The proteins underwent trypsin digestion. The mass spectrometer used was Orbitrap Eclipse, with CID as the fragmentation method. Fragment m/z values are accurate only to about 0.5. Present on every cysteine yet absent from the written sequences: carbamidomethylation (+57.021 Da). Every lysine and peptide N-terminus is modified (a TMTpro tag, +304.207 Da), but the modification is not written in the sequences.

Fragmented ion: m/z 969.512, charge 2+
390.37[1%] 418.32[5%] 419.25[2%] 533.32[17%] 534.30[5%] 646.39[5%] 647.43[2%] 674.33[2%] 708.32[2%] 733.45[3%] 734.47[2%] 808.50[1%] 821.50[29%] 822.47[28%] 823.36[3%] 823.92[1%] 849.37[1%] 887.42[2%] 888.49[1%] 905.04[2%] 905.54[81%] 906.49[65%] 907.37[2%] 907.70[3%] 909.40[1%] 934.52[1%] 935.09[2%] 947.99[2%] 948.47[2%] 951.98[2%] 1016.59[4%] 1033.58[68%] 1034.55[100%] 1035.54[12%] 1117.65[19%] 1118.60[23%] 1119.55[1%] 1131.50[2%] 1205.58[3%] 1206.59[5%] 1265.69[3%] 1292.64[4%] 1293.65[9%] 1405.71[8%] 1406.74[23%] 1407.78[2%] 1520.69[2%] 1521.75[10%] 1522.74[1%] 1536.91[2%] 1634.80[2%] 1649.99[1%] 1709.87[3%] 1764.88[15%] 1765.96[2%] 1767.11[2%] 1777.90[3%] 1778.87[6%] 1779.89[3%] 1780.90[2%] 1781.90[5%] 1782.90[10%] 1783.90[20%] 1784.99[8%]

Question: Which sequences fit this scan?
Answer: LDLSGDPDFGTLLDR
Match confidence: confident

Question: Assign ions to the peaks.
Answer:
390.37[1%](a1) 418.32[5%](b1) 419.25[2%](b1 iso1) 533.32[17%](b2) 534.30[5%](b2 iso1) 646.39[5%](b3) 647.43[2%](b3 iso1) 674.33[2%](unknown) 708.32[2%](unknown) 733.45[3%](b4) 734.47[2%](unknown) 808.50[1%](unknown) 821.50[29%](y7) 822.47[28%](unknown) 823.36[3%](unknown) 823.92[1%](unknown) 849.37[1%](unknown) 887.42[2%](unknown) 888.49[1%](unknown) 905.04[2%](unknown) 905.54[81%](b6) 906.49[65%](unknown) 907.37[2%](unknown) 907.70[3%](unknown) 909.40[1%](unknown) 934.52[1%](unknown) 935.09[2%](unknown) 947.99[2%](unknown) 948.47[2%](unknown) 951.98[2%](unknown) 1016.59[4%](y9-NH3) 1033.58[68%](y9) 1034.55[100%](unknown) 1035.54[12%](unknown) 1117.65[19%](b8) 1118.60[23%](unknown) 1119.55[1%](unknown) 1131.50[2%](y10-NH3) 1205.58[3%](y11) 1206.59[5%](unknown) 1265.69[3%](unknown) 1292.64[4%](y12) 1293.65[9%](a10) 1405.71[8%](y13) 1406.74[23%](unknown) 1407.78[2%](unknown) 1520.69[2%](unknown) 1521.75[10%](unknown) 1522.74[1%](unknown) 1536.91[2%](unknown) 1634.80[2%](unknown) 1649.99[1%](unknown) 1709.87[3%](unknown) 1764.88[15%](unknown) 1765.96[2%](unknown) 1767.11[2%](unknown) 1777.90[3%](unknown) 1778.87[6%](unknown) 1779.89[3%](unknown) 1780.90[2%](unknown) 1781.90[5%](unknown) 1782.90[10%](unknown) 1783.90[20%](unknown) 1784.99[8%](unknown)